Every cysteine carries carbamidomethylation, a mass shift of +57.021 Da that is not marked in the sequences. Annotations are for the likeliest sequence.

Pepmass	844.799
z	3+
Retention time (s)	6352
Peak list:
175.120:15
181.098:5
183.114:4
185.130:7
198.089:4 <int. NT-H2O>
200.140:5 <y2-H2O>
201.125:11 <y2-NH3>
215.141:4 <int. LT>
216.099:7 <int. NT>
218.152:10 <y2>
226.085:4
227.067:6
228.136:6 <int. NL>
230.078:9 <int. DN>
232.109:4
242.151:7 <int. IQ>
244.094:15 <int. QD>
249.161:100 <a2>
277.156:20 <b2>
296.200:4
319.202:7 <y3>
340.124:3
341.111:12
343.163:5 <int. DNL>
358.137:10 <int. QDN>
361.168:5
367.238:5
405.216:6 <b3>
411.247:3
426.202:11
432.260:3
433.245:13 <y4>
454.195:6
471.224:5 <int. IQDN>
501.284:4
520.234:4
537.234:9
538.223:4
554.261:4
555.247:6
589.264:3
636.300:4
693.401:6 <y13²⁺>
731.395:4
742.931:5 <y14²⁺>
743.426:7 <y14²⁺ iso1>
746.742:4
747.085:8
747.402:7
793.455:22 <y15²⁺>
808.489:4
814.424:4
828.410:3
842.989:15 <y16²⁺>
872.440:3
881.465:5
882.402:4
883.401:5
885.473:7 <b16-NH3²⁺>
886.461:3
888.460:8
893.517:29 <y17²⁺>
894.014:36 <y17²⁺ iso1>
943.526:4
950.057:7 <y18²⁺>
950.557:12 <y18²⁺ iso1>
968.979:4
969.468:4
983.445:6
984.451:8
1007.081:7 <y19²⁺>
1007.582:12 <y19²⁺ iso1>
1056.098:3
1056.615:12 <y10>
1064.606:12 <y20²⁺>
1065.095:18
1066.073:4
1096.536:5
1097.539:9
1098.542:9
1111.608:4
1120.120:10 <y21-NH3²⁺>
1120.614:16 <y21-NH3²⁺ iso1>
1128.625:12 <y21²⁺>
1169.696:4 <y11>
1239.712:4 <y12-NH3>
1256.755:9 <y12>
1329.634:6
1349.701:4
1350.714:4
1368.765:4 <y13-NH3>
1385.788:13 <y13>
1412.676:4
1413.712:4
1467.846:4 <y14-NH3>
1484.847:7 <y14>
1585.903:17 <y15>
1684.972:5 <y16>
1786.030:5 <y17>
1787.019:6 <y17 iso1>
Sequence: YIQDNLTVTVESLGRPSLINTAK
Confidence in the match: 99%
Elemental formula: C111H186N30O37; Share of listed intensity explained: 65%; Cleavages seen: 15 of 22; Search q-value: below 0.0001; Protein match: T-complex protein 1 subunit alpha (101742382, A0A8R2AFN9)
Looks chimeric with: LYNSILTGDYDSAVR/2 at m/z 843.93, with y1 (175.120) | y4 (432.260) | y8 (882.402) | y9 (983.445) | y10 (1096.536)

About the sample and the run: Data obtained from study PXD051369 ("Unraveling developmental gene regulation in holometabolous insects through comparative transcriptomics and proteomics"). The sample material stems from Bombyx mori. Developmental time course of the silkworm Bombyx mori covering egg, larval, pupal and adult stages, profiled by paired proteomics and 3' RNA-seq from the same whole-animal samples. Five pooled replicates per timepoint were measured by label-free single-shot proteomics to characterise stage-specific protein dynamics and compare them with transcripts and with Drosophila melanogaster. Sample details: material: whole animal; time: egg, freshly laid (white); stage: egg. The digesting enzyme was trypsin. Acquisition: HCD on Orbitrap Exploris 480.